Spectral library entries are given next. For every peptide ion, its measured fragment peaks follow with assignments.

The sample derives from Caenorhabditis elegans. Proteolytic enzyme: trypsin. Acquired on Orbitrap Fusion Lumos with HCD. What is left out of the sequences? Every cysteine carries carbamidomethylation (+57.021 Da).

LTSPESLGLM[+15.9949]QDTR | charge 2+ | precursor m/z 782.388
178.24;8.7
178.26;10.0
185.09;8.9 = SP internal
197.13;28.9 = b(2)-H2O
199.11;9.0 = PE-CO internal
215.14;11.5 = b(2)
227.10;18.6 = PE internal
276.17;51.8 = y(2)
284.16;16.3 = b(3)-H2O
294.15;8.0
296.13;23.1 = SPE-H2O internal
314.14;32.7 = SPE internal
376.16;18.8
401.17;7.7 = SPES internal
407.24;8.5
519.26;9.2 = y(4)
587.30;8.0
599.81;13.7 = y(11)-CH4SO^2+
623.30;7.7 = y(11)-NH3^2+
631.81;49.6 = y(11)^2+
666.30;19.8 = y(5)
675.33;7.7 = y(12)^2+
715.37;10.0
718.39;63.0
765.36;8.1
772.40;44.9 = y(7)-CH4SO
779.38;15.3 = y(6)
836.40;100.0 = y(7)
885.49;8.4 = y(8)-CH4SO
949.48;41.9 = y(8)
950.49;8.0
972.52;37.0 = y(9)-CH4SO
1036.51;74.6 = y(9)
1101.55;16.7
1165.55;20.1 = y(10)
1173.57;10.0
1198.61;40.3 = y(11)-CH4SO
1262.61;31.9 = y(11)
1285.64;13.7 = y(12)-CH4SO
1349.64;19.0 = y(12)
Conf.: firm

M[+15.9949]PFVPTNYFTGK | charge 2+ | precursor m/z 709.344
120.08;10.8 = immonium F
129.10;10.2 = y(1)-H2O
136.08;7.0 = immonium Y
147.11;6.9 = y(1)
178.25;8.1
181.10;12.7 = b(2)-CH4SO
204.13;8.0 = y(2)
215.14;24.6
233.17;12.2
243.13;14.2
245.10;21.9 = b(2)
248.16;10.0
283.11;8.1
305.18;7.8 = y(3)
328.17;10.6 = b(3)-CH4SO
343.16;8.4
361.25;8.5
392.17;26.0 = b(3)
399.24;6.5
460.32;8.6
464.23;17.6 = y(8)^2+
491.24;11.5 = b(4)
574.40;6.7
623.29;8.6 = PTNYF internal
677.35;20.6 = parent-CH4SO^2+
700.35;10.1 = parent-H2O^2+
706.32;7.1
729.36;7.3 = y(6)
813.42;6.5
830.41;7.0 = y(7)
837.42;7.1
909.46;8.9 = y(8)-H2O
927.46;100.0 = y(8)
1026.53;16.9 = y(9)
1057.51;8.6
1058.49;8.9
1156.60;7.5
1173.60;10.5 = y(10)
1174.64;12.4
1270.64;7.4
Conf.: firm